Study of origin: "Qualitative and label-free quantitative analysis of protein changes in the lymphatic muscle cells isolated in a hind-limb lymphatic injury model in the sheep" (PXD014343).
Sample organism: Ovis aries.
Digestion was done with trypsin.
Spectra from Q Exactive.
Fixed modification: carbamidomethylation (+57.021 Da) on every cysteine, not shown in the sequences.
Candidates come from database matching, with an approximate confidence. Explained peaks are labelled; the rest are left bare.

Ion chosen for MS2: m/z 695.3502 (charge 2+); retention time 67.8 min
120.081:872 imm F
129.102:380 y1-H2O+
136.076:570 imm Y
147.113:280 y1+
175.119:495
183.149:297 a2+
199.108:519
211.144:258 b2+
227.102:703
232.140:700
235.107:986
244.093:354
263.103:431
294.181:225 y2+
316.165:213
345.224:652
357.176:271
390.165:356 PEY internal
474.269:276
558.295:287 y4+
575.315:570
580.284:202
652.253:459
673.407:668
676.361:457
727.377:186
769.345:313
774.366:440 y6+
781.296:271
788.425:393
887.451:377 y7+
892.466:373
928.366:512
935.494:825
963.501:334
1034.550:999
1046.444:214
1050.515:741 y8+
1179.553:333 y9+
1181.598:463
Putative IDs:
  IPEYLTDTYFK (prob. 0.99)
Chemical formula: C67H96N12O20
Mass error: -0.4 ppm
Intensity explained: 30%
Bond coverage: 7 of 10
Residues the ladder does not order: I1-P2, T6-D7, T8-Y9